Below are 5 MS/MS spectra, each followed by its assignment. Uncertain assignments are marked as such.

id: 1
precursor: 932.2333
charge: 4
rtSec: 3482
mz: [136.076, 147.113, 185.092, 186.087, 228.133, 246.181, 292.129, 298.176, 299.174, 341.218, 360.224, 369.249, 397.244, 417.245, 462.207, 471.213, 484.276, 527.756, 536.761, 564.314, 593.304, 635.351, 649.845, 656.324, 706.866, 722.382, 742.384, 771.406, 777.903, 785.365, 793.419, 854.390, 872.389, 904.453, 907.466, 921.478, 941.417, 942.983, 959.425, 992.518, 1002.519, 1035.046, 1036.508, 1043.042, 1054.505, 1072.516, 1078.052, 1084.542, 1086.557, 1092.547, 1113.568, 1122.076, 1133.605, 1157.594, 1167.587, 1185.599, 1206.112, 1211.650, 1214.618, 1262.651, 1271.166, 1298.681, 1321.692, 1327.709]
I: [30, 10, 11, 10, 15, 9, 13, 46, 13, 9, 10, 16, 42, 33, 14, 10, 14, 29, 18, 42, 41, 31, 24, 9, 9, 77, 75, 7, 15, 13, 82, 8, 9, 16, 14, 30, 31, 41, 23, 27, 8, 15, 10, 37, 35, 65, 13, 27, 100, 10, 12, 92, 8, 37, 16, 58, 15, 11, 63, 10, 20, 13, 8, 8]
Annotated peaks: 147.113 y1 +K | 246.181 y2 +V | 360.224 y3 +N | 417.245 y4 +G | 564.314 y5 +F | 635.351 y6 +A | 722.382 y7 +S | 793.419 y8 +A | 921.478 y9 +Q | 1084.542 y10 +Y | 907.466 y16^2 | 942.983 y17^2 +A | 992.518 y18^2 +V | 1043.042 y19^2 +T | 1086.557 y20^2 +S | 1122.076 y21^2 +A | 1157.594 y22^2 +A | 1214.618 y23^2 +N | 1271.166 y24^2 +L | 1327.709 y25^2 +L | 185.092 b2 +SP | 298.176 b3 +L | 397.244 b4 +V | 484.276 b5 +S | 656.324 b7 +GD | 785.365 b8 +E | 959.425 b10 +SS | 1072.516 b11 +L | 1185.599 b12 +L | 1298.681 b13 +L | 1035.046 b21^2 | 1321.692 b26^2 | 904.453 y9-17 | 1078.052 y20-17^2 | 1113.568 y21-17^2 | 1206.112 y23-17^2 | 1262.651 y24-17^2 | 854.390 b9-18 | 941.417 b10-18 | 1054.505 b11-18 | 1167.587 b12-18 | 369.249 a4 | 186.087 internal NA | 228.133 internal LN | 292.129 internal YQ | 299.174 internal LNA | 341.218 internal LLN | 136.076 imm Y
What it could be:
- SPLVSGDESSLLLNAASTVARPVFTEYQASAFGNVK: medium, 80%
- PSLVSGDESSLLLNAASTVARPVFTEYQASAFGNVK: very low, 15%

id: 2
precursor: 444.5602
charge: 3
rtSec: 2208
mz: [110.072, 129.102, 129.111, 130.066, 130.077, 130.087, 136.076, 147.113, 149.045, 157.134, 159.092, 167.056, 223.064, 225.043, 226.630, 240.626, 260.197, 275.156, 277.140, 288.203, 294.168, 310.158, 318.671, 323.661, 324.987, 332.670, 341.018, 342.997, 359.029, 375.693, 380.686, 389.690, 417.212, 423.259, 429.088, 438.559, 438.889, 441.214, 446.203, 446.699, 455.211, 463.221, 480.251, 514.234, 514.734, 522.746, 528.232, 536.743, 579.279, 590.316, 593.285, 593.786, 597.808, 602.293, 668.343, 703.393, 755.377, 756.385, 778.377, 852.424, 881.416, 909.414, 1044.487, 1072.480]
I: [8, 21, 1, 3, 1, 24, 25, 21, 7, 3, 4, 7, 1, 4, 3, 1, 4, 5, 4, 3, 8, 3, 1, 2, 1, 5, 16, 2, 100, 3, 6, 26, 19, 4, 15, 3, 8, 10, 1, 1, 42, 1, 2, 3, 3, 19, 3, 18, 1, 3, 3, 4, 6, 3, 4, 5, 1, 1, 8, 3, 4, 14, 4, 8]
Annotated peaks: 147.113 y1 +K | 260.197 y2 +L | 423.259 y3 +Y | 668.343 y5 +NM | 755.377 y6 +S | 852.424 y7 +P | 597.808 y9^2 +RW | 294.168 b2 +HR | 480.251 b3 +W | 240.626 b3^2 | 332.670 b5^2 +PS | 778.377 b6 +N | 389.690 b6^2 | 909.414 b7 +M | 455.211 b7^2 | 1072.480 b8 +Y | 536.743 b8^2 | 593.285 b9^2 +L | 129.102 y1-18 | 130.087 y1-17 | 277.140 b2-17 | 463.221 b3-17 | 323.661 b5-18^2 | 380.686 b6-18^2 | 446.203 b7-18^2 | 446.699 b7-17^2 | 528.232 b8-17^2 | 881.416 a7 | 1044.487 a8 | 438.559 precursor-18^3 | 438.889 precursor-17^3 | 110.072 imm H | 136.076 imm Y | 159.092 imm W | 593.786 b9^2 iso1
What it could be:
- HRWPSNMYLK: high, 99%
Mass error: -1.3 ppm
Organism: Homo sapiens

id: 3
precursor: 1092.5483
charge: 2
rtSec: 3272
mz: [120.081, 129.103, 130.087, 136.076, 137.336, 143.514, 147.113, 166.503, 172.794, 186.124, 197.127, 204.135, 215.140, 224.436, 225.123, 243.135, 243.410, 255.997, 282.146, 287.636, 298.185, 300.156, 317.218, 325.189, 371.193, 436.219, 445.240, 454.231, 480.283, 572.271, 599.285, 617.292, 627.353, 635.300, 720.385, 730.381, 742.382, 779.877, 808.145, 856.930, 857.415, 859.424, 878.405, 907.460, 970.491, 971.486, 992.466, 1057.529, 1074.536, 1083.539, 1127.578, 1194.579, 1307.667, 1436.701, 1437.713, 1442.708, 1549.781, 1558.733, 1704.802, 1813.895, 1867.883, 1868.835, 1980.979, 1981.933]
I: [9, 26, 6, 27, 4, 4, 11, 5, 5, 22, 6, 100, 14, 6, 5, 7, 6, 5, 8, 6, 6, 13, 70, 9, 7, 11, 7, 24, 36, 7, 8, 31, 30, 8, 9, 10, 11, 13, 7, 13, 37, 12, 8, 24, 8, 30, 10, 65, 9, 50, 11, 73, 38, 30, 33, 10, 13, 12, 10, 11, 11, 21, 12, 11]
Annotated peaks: 147.113 y1 +K | 204.135 y2 +G | 317.218 y3 +I | 480.283 y4 +Y | 627.353 y5 +F | 742.382 y6 +D | 857.415 y7 +D | 970.491 y8 +L | 1057.529 y9 +S | 1194.579 y10 +H | 1307.667 y11 +L | 1436.701 y12 +E | 1549.781 y13 +L | 856.930 y14^2 +Y | 1813.895 y15 +T | 907.460 y15^2 | 971.486 y17^2 +GA | 243.135 b2 +EL | 300.156 b3 +G | 371.193 b4 +A | 635.300 b6 +TY | 1127.578 b10 | 1442.708 b13 +SLD | 1704.802 b15 +DF | 1867.883 b16 +Y | 1980.979 b17 +I | 129.103 y1-18 | 130.087 y1-17 | 186.124 y2-18 | 225.123 b2-18 | 282.146 b3-18 | 454.231 b5-18 | 617.292 b6-18 | 730.381 b7-18 | 859.424 b8-18 | 215.140 a2 | 1083.539 precursor-18^2 | 120.081 imm F | 136.076 imm Y | 1437.713 y12 iso1
What it could be:
- ELGATYLELHSLDDFYIGK: high, 99%
Mass error: +1.6 ppm
Organism: Homo sapiens

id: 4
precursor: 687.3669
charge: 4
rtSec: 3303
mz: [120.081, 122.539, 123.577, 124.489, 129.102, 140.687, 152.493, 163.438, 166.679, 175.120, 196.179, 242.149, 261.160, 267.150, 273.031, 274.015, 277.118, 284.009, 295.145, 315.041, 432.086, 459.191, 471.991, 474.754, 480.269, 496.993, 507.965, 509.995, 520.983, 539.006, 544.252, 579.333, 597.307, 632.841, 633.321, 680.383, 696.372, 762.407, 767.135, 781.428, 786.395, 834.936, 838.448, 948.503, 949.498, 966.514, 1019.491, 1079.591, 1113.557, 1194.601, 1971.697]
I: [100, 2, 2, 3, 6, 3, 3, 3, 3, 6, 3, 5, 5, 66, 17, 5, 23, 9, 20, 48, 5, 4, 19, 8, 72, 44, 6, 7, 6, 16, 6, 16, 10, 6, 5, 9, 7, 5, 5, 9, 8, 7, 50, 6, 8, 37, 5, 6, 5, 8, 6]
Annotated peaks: 175.120 y1 +R | 480.269 y4 +PAH | 579.333 y5 +V | 680.383 y6 +T | 781.428 y7 +T | 838.448 y8 +G | 966.514 y9 +Q | 1079.591 y10 +I | 834.936 y15^2 | 295.145 b2 +FF | 597.307 b10^2 | 696.372 b12^2 +VV | 948.503 y9-18 | 949.498 y9-17 | 474.754 y9-18^2 | 267.150 a2 | 242.149 internal IQ | 261.160 internal FL | 277.118 internal FE | 120.081 imm F
What it could be:
- FFLNKPM[+15.9949]LADVVFEIQGTTVPAHR: high, 99%
Mass error: +2.6 ppm
Organism: Homo sapiens

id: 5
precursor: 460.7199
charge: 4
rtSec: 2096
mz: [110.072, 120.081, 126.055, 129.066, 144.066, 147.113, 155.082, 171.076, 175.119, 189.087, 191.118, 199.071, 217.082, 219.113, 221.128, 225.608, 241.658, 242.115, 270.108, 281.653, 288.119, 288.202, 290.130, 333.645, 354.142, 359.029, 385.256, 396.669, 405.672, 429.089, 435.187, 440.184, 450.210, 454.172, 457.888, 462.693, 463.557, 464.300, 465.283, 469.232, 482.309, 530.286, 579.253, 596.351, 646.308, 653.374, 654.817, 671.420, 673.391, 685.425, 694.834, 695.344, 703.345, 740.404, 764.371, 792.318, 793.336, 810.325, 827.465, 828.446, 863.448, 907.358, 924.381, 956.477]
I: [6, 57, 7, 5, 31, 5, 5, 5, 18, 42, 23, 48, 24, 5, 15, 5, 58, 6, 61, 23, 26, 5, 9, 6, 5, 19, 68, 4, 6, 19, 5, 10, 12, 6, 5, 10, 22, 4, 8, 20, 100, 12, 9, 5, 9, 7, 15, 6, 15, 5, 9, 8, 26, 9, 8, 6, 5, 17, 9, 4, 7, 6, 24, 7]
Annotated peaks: 175.119 y1 +R | 288.202 y2 +L | 385.256 y3 +P | 482.309 y4 +P | 241.658 y4^2 | 596.351 y5 +N | 653.374 y6 +G | 740.404 y7 +S | 956.477 y9 +ES | 654.817 y13^2 | 703.345 y14^2 +P | 469.232 y14^3 | 217.082 b2 +DT | 288.119 b3 +A | 435.187 b4 +F | 464.300 y4-18 | 465.283 y4-17 | 646.308 y13-17^2 | 694.834 y14-17^2 | 199.071 b2-18 | 270.108 b3-18 | 189.087 a2 | 129.066 internal GA | 155.082 internal PG | 191.118 internal AF-28 | 219.113 internal AF | 354.142 internal SHE | 450.210 internal PGASH | 579.253 internal PGASHE | 110.072 imm H | 120.081 imm F
What it could be:
- DTAFPGASHESSGNPPLR: high, 99%
Mass error: -2.3 ppm
Organism: Homo sapiens

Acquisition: Sampled organism(s): Homo sapiens. Digestion enzyme: trypsin. Method used for fragmentation: HCD.